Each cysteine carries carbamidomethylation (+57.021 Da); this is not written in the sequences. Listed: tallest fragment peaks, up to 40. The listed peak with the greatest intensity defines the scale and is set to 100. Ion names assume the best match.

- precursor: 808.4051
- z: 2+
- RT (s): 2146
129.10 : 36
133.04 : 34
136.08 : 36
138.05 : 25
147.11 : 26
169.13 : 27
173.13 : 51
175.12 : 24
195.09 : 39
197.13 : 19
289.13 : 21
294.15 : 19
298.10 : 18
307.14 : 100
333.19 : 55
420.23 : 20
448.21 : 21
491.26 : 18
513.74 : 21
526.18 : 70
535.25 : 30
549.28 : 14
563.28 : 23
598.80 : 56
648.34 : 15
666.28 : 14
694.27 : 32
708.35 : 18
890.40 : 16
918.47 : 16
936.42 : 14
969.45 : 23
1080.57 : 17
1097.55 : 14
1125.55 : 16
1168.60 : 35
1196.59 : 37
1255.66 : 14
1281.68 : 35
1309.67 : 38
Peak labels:
| m/z | ion |
|---|---|
| 147.11 | y1 +K |
| 307.14 | y2 +C |
| 420.23 | y3 +L |
| 491.26 | y4 +A |
| 918.47 | y8 |
| 1255.66 | y11 +SHL |
| 708.35 | y12++ +C |
| 969.45 | b8 |
| 513.74 | b9++ +G |
| 1125.55 | b10 +V |
| 563.28 | b10++ |
| 1196.59 | b11 +A |
| 598.80 | b11++ |
| 1309.67 | b12 +L |
| 129.10 | y1-H2O |
| 289.13 | y2-H2O |
| 173.13 | a2 |
| 1097.55 | a10 |
| 133.04 | immonium C(cam) |
Interpretation: SICSHLRDGVALCK (0.99)
Modifications: only the fixed ones
Calculated mass: 1614.7970 Da
Error: -0.9 ppm
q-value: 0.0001
Source protein: Calponin-homology (CH) domain-containing protein (DPMN_010357, A0A9D4S1G5)
Protein's organism: Dreissena polymorpha
Order taken from the database: S1-I2, S4-L6, R7-D8

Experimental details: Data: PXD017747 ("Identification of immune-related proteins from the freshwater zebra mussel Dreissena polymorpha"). Species: Dreissena polymorpha. Digest: trypsin. What were the spectra measured on? Q Exactive HF.